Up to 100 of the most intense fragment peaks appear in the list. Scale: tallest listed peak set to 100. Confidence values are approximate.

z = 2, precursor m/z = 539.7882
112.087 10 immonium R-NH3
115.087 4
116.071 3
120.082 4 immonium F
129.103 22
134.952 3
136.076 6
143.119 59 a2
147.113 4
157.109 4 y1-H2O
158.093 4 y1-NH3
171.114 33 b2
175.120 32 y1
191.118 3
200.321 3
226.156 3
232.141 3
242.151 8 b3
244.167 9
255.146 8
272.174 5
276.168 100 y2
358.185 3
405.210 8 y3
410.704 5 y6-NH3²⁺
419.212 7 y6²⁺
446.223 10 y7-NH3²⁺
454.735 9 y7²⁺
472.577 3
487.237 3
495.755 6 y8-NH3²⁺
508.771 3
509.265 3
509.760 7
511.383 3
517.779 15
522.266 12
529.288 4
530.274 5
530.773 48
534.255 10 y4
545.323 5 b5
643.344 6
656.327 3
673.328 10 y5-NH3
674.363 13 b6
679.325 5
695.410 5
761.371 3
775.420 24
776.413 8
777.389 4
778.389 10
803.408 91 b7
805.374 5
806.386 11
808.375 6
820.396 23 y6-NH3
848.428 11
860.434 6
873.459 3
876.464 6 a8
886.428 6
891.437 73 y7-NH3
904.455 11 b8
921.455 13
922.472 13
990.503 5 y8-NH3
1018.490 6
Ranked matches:
* AVAFREETR	99%
Modifications: none
Elemental formula: C46H75N15O15
Precursor mass error: +4.8 ppm
Explained intensity: 62%
Bonds covered: 6 of 8
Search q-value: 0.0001
From protein: Adenylyl-sulfate reductase (DEACI_0465, A0A8S0XAH9)
Location: 574-582
Species: Acididesulfobacillus acetoxydans

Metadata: The material is from Acididesulfobacillus acetoxydans. Recorded for this sample: strain: DSM 29876; material: cells; medium: anoxic basal medium with glycerol and yeast extract; time: mid-exponential phase; treatment: nitrate as electron acceptor (20 mM nitrate). Proteolytic enzyme: trypsin. Which instrument and fragmentation? Orbitrap Exploris 480 and HCD.